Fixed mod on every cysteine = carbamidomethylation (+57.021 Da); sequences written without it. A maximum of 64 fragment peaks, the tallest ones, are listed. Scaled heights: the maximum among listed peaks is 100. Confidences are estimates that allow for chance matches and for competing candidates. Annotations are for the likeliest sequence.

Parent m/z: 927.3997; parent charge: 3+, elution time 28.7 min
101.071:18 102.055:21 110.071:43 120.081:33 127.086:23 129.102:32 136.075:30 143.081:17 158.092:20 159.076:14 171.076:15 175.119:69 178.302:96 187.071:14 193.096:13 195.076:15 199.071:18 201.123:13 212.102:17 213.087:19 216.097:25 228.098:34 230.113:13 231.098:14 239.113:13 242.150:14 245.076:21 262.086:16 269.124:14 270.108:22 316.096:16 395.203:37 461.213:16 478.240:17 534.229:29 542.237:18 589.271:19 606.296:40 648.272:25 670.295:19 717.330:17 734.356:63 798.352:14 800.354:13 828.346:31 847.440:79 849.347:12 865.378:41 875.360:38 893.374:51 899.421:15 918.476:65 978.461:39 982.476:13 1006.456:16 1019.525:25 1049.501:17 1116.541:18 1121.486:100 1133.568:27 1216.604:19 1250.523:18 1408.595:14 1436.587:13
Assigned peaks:
175.12	y1
395.20	y3
542.24	y4
670.30	y5
798.35	y6
982.48	y8
534.23	b4
648.27	b5
893.37	b8
1006.46	b9
1121.49	b10
1250.52	b11
1436.59	b13
158.09	y1-NH3
478.24	y4-CH4SO
606.30	y5-CH4SO
734.36	y6-CH4SO
847.44	y7-CH4SO
918.48	y8-CH4SO
1019.53	y9-CH4SO
1133.57	y10-CH4SO
875.36	b8-H2O
865.38	a8
978.46	a9
1408.60	a13
101.07	imm Q
102.06	imm E
120.08	imm F
136.08	imm Y
Candidate peptides:
* FDRDNSGTIDEGEM[+15.9949]NTALQQM[+15.9949]GYR (99%)
Chemical formula: C112H174N34O45S2; Theoretical neutral mass: 2779.1814 Da; Error: -1.5 ppm; Explained intensity: 58%; Backbone bonds with an ion: 13 of 23; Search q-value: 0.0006; Taxon: Scylla paramamosain; Precursor neutral mass: 2779.177 Da; Order not shown by the fragments: F1-D4, S6-T8, G12-E13, M14-T16, A17-L18, G22-Y23

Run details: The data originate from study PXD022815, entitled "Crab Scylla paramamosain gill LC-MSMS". Organism of origin: Scylla paramamosain. Gill proteins extracted with 8 M urea and sonication, cleaned up, separated by SDS-PAGE in five fractions, in-gel trypsin digestion, fractions pooled; C18 nanoLC with 194 min gradient on Orbitrap Fusion Lumos, DDA HCD; MaxQuant LFQ. The proteins underwent trypsin digestion. For these measurements the instrument was Orbitrap Fusion Lumos and fragmentation was done by HCD.